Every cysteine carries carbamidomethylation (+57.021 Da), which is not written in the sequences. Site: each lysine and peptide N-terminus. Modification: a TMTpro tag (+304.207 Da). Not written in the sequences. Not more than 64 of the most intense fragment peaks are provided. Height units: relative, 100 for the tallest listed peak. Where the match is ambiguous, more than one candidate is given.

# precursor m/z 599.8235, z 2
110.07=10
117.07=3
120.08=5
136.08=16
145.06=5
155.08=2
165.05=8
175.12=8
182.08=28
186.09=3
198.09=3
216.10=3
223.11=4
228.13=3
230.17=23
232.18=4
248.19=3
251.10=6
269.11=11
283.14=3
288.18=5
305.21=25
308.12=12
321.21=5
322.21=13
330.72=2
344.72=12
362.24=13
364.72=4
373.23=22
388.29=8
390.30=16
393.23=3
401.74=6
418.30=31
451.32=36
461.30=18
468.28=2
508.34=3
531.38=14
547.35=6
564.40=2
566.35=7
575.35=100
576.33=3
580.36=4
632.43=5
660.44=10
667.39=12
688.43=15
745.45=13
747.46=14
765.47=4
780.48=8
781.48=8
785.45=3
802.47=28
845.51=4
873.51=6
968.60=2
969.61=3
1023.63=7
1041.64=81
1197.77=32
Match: GVNIGGAGSY, 0.99
Modified residues: only the fixed ones
Elemental formula: C46[13C]7H84N12[15N]2O17
Precursor mass error: +0.8 ppm
Explained intensity: 42%
Protein match: Cysteine-rich protein 2 (Crip2, Q9DCT8)
Protein positions: 66-75
Neutral mass: 1197.632 Da
Specificity: one end was not made by the enzyme
Order not shown by the fragments: none
Assignments:
  575.35 b3
  802.47 b6
  182.08 y1
  305.21 cleaved tag
  461.30 b2
  136.08 Imm-Y
  688.43 b4
  362.24 b1
  745.45 b5
  308.12 y3-18
  269.11 y2
  660.44 a4
  873.51 b7
  251.10 y2-18
  547.35 a3
  845.51 a7
  228.13 internal IGG
  186.09 internal GGA
  198.09 internal AGS-18
  785.45 b6-17
  216.10 internal AGS

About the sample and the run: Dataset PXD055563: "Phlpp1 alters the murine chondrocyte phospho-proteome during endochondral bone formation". The sample was obtained from Mus musculus. Protein digestion was performed with trypsin. Recorded on Orbitrap Fusion Lumos.